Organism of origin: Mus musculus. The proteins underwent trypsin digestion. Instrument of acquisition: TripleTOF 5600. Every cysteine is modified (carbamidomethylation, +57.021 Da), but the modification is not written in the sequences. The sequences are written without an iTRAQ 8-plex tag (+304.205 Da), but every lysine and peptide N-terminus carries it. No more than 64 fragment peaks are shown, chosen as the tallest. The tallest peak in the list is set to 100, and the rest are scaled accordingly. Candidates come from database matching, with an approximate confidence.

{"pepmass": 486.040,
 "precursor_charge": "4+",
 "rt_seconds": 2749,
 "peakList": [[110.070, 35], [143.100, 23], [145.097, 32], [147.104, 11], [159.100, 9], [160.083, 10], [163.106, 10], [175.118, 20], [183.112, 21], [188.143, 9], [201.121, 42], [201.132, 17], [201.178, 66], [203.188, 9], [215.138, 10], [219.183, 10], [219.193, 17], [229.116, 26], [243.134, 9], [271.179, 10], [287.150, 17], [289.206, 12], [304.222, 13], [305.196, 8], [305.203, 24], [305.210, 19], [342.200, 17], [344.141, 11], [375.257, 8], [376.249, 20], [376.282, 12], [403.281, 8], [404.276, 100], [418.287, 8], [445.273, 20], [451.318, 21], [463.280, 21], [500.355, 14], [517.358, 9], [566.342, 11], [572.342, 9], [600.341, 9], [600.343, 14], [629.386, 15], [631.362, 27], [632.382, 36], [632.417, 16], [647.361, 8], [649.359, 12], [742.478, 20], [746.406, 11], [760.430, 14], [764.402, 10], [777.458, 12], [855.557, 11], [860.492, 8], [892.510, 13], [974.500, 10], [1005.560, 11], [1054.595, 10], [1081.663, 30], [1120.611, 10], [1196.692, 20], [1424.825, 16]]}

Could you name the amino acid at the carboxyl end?
It is lysine (K).

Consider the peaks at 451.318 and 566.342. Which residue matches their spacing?
Subtraction gives 115.024, which matches the residue mass of aspartate (D) (115.027).

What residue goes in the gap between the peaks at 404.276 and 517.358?
Measured gap 113.082 versus residue mass 113.084: a match to leucine or isoleucine (L/I).

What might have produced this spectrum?
VLDLDLFRVDK
Posterior probability: 90%
Close rivals: none close

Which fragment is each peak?
404.276 → b1
632.382 → b3
1081.663 → y6
451.318 → y1
1196.692 → y7
305.210 → tag ion
342.200 → int. LDL
1424.825 → y9
760.430 → y10-H2O²⁺
376.282 → a1
344.141 → int. DLD
566.342 → y2
517.358 → b2
860.492 → b5

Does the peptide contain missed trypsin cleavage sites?
1, on the C-terminal side of R8.

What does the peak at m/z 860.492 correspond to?
The peak at m/z 860.492 is assigned to b5, which represents the first 5 residues (VLDLD), charge 1+.